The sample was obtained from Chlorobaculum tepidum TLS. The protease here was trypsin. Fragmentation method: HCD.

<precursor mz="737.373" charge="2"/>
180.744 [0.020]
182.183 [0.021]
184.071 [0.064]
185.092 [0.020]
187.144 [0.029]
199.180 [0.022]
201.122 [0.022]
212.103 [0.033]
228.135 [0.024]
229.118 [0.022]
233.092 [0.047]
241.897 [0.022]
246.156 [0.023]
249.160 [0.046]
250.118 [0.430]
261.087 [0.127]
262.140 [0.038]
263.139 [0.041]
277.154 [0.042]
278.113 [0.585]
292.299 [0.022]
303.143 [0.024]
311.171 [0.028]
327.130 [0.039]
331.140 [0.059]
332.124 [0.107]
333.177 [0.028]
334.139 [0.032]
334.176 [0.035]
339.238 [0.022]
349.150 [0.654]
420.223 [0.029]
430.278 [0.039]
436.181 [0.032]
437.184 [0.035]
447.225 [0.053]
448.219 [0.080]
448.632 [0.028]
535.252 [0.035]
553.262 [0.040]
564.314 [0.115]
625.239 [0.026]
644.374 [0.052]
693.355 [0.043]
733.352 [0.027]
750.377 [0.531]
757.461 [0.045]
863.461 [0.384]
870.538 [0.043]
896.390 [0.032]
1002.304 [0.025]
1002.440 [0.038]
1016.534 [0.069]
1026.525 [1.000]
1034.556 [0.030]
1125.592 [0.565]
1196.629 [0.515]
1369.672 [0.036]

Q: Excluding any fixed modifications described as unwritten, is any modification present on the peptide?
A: No.

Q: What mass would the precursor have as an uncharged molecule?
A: The calculation (m/z − 1.00728) × 2 returns 1472.731 Da.

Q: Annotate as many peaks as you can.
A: 249.160 is int YL-CO; 250.118 is a2; 261.087 is b2-NH3; 263.139 is int VY; 277.154 is int YL; 278.113 is b2; 331.140 is b3-H2O; 332.124 is b3-NH3; 334.139 is int GEF; 334.176 is int YAV; 349.150 is b3; 420.223 is a4; 447.225 is int LGEF; 448.219 is b4; 564.314 is y4; 693.355 is y5; 733.352 is y6-NH3; 750.377 is y6; 863.461 is y7; 1026.525 is y8; 1125.592 is y9; 1196.629 is y10

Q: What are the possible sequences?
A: NYAVYLGEFLER
ID confidence: firm

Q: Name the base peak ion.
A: Peak at m/z 1026.525, assigned y8: the last 8 residues (YLGEFLER), charge 1+.

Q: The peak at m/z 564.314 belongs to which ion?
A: The ion y4 gives the peak at m/z 564.314; it corresponds to the last 4 residues (FLER), charge 1+.

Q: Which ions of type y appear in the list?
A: y4, y5, y6, y7, y8, y9 and y10.